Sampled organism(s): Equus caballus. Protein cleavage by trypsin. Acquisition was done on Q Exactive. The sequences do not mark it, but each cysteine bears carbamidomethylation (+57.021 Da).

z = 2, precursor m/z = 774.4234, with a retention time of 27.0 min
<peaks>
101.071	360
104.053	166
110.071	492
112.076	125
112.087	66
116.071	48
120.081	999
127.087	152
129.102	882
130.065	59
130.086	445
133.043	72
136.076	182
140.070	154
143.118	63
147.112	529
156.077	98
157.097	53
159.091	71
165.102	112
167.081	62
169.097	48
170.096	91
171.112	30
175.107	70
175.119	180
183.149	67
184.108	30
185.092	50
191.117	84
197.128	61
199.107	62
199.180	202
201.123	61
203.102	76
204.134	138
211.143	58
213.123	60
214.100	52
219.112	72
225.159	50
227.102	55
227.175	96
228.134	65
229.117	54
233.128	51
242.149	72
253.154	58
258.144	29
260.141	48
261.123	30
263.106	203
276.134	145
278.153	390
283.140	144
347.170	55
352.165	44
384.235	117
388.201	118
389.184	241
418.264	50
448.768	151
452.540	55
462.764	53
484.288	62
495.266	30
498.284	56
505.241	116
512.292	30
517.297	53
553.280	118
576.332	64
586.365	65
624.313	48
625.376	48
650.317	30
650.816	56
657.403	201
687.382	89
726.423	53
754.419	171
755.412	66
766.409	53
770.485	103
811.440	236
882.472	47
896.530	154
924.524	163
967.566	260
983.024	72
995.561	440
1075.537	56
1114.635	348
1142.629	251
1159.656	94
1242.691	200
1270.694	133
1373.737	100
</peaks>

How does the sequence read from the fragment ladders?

Precursor neutral mass is 1546.832 Da (m/z 774.4234, charge state 2+).

The y-ion series, read from the C-terminus, with a start of 19.018 (water plus a proton):
y1 147.112: +128.094 = K
y2 278.153: +131.041 = M
y4 553.280: +275.127 = possibly F + Q, or K + M(+15.99) (order not shown)
y5 624.313: +71.033 = A
Remainder from the last y ion to MH+: 923.53 = a stretch that the mass alone does not identify

The b ions, taken from the N-terminus, build up from a proton (1.007):
b2 228.134: +227.127 = possibly A + R, or L/I + N, or Q + V (order not shown)
b3 384.235: +156.101 = R
b4 512.292: +128.057 = Q
b5 625.376: +113.084 = L/I
b6 754.419: +129.043 = E
b7 811.440: +57.021 = G
b8 924.524: +113.084 = L/I
b9 995.561: +71.037 = A
b10 1142.629: +147.068 = F
b11 1270.694: +128.065 = Q
Last b ion to MH+ minus water: 259.13 = possibly K + M (order not shown)

Combined: [gap 227.127]RQLEGLAFQMK. These steps give only the mass of each gap. L is written for L/I.

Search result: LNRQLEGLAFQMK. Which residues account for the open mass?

LN accounts for the 227.127 gap (calc. 227.127).
Peptide mass: 1546.829 Da (calculated).

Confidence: 0.99
Peak annotations:
* 101.071 = immonium Q
* 104.053 = immonium M
* 112.087 = immonium R-NH3
* 120.081 = immonium F
* 129.102 = y1-H2O
* 130.086 = y1-NH3
* 147.112 = y1
* 228.134 = b2
* 242.149 = GLA internal
* 260.141 = y2-H2O
* 261.123 = y2-NH3
* 278.153 = y2
* 347.170 = AFQ internal
* 384.235 = b3
* 388.201 = y3-H2O
* 389.184 = y3-NH3
* 462.764 = b8²⁺
* 495.266 = b4-NH3
* 498.284 = b9²⁺
* 512.292 = b4
* 553.280 = y4
* 624.313 = y5
* 625.376 = b5
* 726.423 = a6
* 754.419 = b6
* 811.440 = b7
* 896.530 = a8
* 924.524 = b8
* 967.566 = a9
* 995.561 = b9
* 1114.635 = a10
* 1142.629 = b10
* 1242.691 = a11
* 1270.694 = b11